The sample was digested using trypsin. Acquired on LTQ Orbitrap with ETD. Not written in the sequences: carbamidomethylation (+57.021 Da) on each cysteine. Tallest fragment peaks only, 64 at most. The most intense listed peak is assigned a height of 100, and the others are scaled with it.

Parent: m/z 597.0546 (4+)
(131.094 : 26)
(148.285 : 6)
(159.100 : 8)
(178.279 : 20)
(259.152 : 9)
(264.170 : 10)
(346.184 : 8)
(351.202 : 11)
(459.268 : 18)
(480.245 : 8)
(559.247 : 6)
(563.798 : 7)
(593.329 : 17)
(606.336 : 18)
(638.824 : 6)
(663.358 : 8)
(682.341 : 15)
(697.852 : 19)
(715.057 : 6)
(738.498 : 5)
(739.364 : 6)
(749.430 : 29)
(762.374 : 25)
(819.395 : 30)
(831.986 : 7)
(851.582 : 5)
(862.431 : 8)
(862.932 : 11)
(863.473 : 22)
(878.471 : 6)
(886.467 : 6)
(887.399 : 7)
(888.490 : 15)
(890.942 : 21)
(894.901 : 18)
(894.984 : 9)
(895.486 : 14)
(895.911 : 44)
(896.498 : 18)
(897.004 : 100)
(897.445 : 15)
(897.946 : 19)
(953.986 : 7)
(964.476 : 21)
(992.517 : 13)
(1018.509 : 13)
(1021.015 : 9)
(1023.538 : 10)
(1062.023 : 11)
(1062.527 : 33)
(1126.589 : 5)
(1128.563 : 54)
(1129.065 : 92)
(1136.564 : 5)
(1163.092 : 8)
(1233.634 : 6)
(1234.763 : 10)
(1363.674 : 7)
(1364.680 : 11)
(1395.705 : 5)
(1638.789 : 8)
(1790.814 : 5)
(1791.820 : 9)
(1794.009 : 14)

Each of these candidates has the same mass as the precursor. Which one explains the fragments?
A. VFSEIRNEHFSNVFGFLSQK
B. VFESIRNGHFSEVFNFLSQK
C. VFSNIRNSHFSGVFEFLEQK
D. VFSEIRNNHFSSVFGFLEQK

Choice A (VFSEIRNEHFSNVFGFLSQK). Series c and z, matched ions: 30 for A, 19 for B, 10 for C and 15 for D.

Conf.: very strong, 99%
Peak identities:
y10	1126.589
z1	131.094
z2	259.152
z3	346.184
z4	459.268
z5	606.336
z6	663.358
z9	1023.538
z12^2	697.852
z13^2	762.374
z14^2	819.395
z15^2	897.445
z16^2	953.986
z17^2	1018.509
z18^2	1062.023
c2	264.170
c3	351.202
c4	480.245
c5	593.329
c6	749.430
c7	863.473
c8	992.517
c10^2	638.824
c11	1363.674
c11^2	682.341
c12^2	739.364
c14^2	862.431
c15^2	890.942
c16^2	964.476
c17^2	1021.015
c19^2	1128.563
z12+H	1395.705
z14+H	1638.789
c14^2+i	862.932
z15^2+i	897.946
c19^2+i	1129.065
c11+i	1364.680